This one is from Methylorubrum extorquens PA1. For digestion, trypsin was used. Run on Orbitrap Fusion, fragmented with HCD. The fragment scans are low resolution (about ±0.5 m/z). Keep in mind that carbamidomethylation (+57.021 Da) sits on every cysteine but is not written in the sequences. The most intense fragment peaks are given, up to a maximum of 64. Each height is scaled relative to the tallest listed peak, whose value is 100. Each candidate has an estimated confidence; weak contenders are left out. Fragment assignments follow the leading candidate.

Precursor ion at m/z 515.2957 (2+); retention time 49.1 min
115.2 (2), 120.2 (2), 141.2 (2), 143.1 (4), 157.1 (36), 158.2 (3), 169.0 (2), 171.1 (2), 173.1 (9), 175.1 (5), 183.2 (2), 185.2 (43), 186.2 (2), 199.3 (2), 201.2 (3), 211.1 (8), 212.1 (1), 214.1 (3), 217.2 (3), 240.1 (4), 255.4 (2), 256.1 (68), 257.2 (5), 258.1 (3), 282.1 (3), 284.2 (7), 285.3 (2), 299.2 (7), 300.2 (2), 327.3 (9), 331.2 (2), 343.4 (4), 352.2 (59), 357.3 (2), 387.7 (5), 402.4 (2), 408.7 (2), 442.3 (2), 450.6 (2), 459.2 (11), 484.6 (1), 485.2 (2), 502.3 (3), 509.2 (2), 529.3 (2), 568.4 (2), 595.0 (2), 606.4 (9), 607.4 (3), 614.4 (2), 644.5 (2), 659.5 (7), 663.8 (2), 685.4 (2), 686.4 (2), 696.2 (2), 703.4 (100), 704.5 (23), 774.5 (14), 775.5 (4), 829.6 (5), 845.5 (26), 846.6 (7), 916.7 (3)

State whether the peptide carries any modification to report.
No, none to report.

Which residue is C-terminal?
Arginine [R].

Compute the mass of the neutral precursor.
With 1.00728 as the proton mass, (m/z − 1.00728) × 2 = 1028.577 Da.

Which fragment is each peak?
{"157.1": "a2 or y1-H2O", "175.1": "y1", "185.2": "b2", "256.1": "b3", "299.2": "a4", "327.3": "b4", "352.2": "y6++", "387.7": "y7++", "459.2": "y4", "606.4": "y5", "607.4": "y5 isotope", "686.4": "y6-NH3", "703.4": "y6", "704.5": "y6 isotope", "774.5": "y7", "775.5": "y7 isotope", "845.5": "y8", "846.6": "y8 isotope"}

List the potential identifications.
#1 ALAAPFGQVR | 99%

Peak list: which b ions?
b2, b3 and b4.

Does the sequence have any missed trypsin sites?
No.